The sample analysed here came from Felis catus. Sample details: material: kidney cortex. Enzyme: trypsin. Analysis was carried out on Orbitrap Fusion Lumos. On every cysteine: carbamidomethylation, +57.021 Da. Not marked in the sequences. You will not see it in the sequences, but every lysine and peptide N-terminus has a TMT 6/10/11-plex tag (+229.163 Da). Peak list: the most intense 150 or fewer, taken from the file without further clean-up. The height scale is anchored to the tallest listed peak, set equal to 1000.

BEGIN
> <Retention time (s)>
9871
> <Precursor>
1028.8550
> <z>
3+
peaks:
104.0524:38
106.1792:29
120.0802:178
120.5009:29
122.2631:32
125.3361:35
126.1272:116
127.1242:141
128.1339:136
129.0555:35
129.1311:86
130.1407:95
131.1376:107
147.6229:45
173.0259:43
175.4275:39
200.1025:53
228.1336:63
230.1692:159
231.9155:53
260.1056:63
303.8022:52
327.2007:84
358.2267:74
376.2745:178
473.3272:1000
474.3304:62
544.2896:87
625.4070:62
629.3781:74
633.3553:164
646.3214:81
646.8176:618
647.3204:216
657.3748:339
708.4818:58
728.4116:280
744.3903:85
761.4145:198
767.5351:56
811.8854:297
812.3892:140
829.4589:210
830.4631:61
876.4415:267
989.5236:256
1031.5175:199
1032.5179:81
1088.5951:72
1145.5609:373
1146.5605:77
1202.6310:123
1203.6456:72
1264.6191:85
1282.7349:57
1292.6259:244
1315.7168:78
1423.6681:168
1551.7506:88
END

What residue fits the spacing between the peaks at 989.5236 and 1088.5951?
The interval measures 99.0715 and matches valine (V), residue mass 99.0684.

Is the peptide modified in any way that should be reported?
None.

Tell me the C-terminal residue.
Lysine [K].

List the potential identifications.
* QEGIATSDNFMQAFLNVLDQCPK	99%

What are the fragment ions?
[(104.05, "Imm-M"), (120.08, "Imm-F"), (126.13, "tag reporter"), (127.12, "tag reporter"), (128.13, "tag reporter"), (129.13, "tag reporter"), (130.14, "tag reporter"), (131.14, "tag reporter"), (200.10, "internal QA"), (228.13, "internal LN"), (230.17, "tag ion"), (260.11, "internal MQ"), (327.20, "internal LNV"), (358.23, "b1"), (376.27, "y1"), (473.33, "y2"), (474.33, "y2 iso1"), (544.29, "b3"), (629.38, "a4"), (633.36, "y3"), (657.37, "b4"), (728.41, "b5"), (744.39, "y4-NH3"), (761.41, "y4"), (829.46, "b6"), (830.46, "b6 iso1"), (876.44, "y5"), (989.52, "y6"), (1031.52, "b8"), (1032.52, "b8 iso1"), (1088.60, "y7"), (1145.56, "b9"), (1146.56, "b9 iso1"), (1202.63, "y8"), (1292.63, "b10"), (1315.72, "y9"), (1423.67, "b11")]

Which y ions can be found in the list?
y1, y2, y3, y4, y5, y6, y7, y8 and y9.

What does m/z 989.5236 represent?
That's y6 at m/z 989.5236, in other words the last 6 residues (LDQCPK), charge 1+.

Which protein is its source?
Eukaryotic translation initiation factor 4 gamma 2 (EIF4G2, A0ABI7YNH9), residues 609 to 631.

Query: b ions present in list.
b1, b3, b4, b5, b6, b8, b9, b10 and b11.